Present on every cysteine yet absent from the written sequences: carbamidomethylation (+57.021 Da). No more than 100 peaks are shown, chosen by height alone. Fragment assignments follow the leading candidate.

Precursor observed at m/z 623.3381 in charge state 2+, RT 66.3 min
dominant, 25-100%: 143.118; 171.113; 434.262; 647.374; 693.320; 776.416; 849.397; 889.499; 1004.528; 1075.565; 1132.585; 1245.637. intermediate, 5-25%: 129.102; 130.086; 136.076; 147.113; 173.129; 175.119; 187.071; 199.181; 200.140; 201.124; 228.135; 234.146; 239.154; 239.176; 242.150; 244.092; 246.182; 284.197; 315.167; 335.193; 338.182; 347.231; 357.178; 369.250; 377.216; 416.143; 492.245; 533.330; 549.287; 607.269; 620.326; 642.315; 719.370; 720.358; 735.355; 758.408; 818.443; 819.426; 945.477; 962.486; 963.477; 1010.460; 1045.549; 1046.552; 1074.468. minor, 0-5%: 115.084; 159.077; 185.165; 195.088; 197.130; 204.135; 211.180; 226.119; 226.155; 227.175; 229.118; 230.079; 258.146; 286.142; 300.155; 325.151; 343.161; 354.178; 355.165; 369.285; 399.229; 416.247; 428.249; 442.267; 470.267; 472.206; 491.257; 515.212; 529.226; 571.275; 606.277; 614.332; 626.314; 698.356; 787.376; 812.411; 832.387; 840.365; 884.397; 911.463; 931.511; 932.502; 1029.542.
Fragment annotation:
147.113	y1
246.182	y2
347.231	y3
434.262	y4
533.330	y5
647.374	y6
776.416	y7
889.499	y8
1004.528	y9
1075.565	y10
171.113	b2
242.150	b3
357.178	b4
812.411	b8
129.102	y1-H2O
130.086	y1-NH3
416.247	y4-H2O
758.408	y7-H2O
143.118	a2
614.332	p-H2O 2+
159.077	internal AD-CO
173.129	internal TV-CO
187.071	internal AD
201.124	internal TV
229.118	internal DI
244.092	internal EN
300.155	internal IAD
325.151	internal ENV-H2O
343.161	internal ENV
472.206	internal DIEN
Peptide: GIADIENVSTVK
ID confidence: very strong, 99%
PTMs: none
Elemental formula: C53H92N14O20
Matched intensity: 53%
Bonds covered: 10 of 11
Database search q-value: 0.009
Protein: Alpha-1,4 glucan phosphorylase (g.41785, A0A1B6EN98)
Residues: 18-29
Observed mass: 1244.662 Da
Residues the ladder does not order: G1-I2

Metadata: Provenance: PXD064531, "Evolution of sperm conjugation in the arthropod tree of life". Sample details: organism: Cuerna striata; material: spermatostyles (pooled from several males); extract: SDS-PAGE gel slice, in-gel tryptic digest; fraction: gel slice 3. Protein digestion was performed with trypsin. Mass spectrometer: Orbitrap Fusion Lumos.